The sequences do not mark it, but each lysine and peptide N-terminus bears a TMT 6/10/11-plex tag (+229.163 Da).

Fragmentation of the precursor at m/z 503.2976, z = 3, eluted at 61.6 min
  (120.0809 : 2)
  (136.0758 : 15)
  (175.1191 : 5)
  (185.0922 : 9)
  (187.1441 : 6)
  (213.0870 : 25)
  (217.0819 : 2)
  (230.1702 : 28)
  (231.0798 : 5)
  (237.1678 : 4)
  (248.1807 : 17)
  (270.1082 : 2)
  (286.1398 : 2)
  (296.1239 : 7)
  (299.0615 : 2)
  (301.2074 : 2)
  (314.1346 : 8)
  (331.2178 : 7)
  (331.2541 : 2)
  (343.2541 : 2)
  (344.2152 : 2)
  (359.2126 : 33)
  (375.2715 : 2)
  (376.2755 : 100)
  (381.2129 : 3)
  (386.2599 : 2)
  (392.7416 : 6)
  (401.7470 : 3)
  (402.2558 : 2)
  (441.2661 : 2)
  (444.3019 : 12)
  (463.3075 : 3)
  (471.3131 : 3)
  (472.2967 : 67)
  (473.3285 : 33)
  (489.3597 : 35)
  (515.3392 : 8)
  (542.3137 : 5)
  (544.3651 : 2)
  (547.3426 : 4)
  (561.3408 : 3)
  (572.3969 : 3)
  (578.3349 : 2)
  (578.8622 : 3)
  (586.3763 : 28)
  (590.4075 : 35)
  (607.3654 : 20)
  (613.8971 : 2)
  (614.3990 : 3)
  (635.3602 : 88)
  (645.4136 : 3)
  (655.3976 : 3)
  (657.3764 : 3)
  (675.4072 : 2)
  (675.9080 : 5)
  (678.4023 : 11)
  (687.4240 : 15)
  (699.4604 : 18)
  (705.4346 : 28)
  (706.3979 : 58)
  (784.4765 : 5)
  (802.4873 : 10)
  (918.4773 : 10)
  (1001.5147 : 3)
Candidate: ELYAPDTIK
Est. probability: 0.99
PTMs: only the fixed ones; Calculated monoisotopic mass: 1506.8699 Da; Error: +0.7 ppm; Bonds covered: 8 of 8; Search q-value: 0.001; Measured neutral mass: 1506.871 Da
Fragment assignments:
ion	m/z
Y immonium	136.0758
int. PD-CO	185.0922
int. PD	213.0870
int. DT	217.0819
whole tag	230.1702
int. PDT-H2O	296.1239
int. PDT	314.1346
a1	331.2178
y4-H2O++	344.2152
b1	359.2126
y1	376.2755
y5-H2O++	392.7416
y5++	401.7470
a2	444.3019
b2	472.2967
y2	489.3597
y3-H2O	572.3969
y3	590.4075
a3	607.3654
b3	635.3602
a4	678.4023
y4-H2O	687.4240
y4	705.4346
b4	706.3979
y5-H2O	784.4765
y5	802.4873
b6	918.4773
b7-H2O	1001.5147

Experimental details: The sample comes from Drosophila melanogaster. Sample details: run type: fraction series; strain: w1118; material: thorax (skeletal muscle), male; mixed conditions: age 1 week and 8 weeks; fraction: 15. Enzymatic digestion was performed using trypsin. For these measurements the instrument was Orbitrap Fusion and fragmentation was done by HCD.